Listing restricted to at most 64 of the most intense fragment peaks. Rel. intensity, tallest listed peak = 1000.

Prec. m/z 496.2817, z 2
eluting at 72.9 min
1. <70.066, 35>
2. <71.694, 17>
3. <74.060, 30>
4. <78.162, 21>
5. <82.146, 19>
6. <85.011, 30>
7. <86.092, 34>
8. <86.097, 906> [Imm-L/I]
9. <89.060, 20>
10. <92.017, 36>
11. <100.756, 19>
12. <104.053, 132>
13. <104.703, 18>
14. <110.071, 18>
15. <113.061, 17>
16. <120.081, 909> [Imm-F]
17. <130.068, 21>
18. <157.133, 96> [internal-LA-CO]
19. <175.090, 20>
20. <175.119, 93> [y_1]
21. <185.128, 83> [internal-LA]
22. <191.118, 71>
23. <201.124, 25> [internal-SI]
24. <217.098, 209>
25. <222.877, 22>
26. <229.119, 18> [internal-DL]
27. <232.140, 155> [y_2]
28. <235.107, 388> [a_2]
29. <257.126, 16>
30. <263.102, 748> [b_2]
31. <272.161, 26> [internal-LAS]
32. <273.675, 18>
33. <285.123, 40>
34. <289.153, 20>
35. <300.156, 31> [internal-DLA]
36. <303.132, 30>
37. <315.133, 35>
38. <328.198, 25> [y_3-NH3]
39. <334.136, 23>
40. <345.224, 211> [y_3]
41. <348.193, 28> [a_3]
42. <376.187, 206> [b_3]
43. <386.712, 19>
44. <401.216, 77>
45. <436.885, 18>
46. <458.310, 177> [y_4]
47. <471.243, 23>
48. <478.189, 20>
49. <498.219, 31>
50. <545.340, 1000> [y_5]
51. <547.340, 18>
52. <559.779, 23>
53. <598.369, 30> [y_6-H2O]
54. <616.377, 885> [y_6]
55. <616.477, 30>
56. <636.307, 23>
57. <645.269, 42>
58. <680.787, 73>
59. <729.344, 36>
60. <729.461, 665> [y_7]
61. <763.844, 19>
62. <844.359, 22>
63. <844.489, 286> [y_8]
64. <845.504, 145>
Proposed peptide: FDLASILGR (prob. 99%)
Modifications: none
Elemental formula: C45H74N12O13
Monoisotopic mass: 990.5498 Da
Precursor mass error: -1.0 ppm
Share of listed intensity explained: 81%
Backbone bonds with an ion: 8 of 8
Source protein: Glycogen operon protein GlgX (glgX, P73608)
Taxon: Synechocystis sp.
Precursor neutral mass: 990.549 Da
Residues whose order the peaks leave open: none

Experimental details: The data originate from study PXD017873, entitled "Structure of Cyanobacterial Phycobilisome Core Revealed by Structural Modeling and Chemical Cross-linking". Source organism: Synechocystis sp. PCC 6803 substr. GT-S. Sample details: treatment: BS3 chemical cross-linking. The digestion used trypsin. Data acquired on Q Exactive HF.